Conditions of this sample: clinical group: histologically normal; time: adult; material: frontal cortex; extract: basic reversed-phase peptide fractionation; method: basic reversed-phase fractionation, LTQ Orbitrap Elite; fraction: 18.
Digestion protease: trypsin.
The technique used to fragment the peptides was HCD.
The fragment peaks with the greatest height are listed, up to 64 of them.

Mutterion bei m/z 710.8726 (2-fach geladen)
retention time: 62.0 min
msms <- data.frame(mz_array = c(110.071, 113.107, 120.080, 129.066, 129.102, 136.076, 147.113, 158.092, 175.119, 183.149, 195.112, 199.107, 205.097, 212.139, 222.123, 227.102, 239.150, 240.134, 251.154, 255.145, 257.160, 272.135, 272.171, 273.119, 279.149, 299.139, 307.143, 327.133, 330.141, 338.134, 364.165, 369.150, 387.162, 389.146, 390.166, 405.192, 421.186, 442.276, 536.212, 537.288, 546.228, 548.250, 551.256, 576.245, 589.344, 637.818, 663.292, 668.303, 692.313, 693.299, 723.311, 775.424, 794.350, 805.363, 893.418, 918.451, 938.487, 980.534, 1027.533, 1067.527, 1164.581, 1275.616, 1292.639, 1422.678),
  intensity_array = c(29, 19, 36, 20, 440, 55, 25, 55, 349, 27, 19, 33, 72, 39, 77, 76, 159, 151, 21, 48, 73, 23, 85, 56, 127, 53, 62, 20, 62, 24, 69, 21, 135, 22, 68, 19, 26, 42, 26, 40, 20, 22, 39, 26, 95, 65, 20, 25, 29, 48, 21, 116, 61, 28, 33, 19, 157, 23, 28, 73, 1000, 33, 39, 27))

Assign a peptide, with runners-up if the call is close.
KQPEYWFAVPR (0.99)

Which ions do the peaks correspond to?
ion	m/z
imm. F	120.080
imm. Y	136.076
y1-NH3	158.092
y1	175.119
internal PE-CO	199.107
internal PE	227.102
b2-H2O	239.150
b2-NH3	240.134
y2-NH3	255.145
b2	257.160
y2	272.171
internal PEY	390.166
internal WFA	405.192
y4	442.276
internal PEYW	576.245
y5	589.344
y10-H2O^2+	637.818
internal PEYWF	723.311
y6	775.424
internal PEYWFA	794.350
y7	938.487
y8	1067.527
y9	1164.581
y10-NH3	1275.616
y10	1292.639

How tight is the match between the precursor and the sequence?
theoretical_mz=710.8722; error=+0.5 ppm.

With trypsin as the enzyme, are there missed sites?
n = 1; after K1.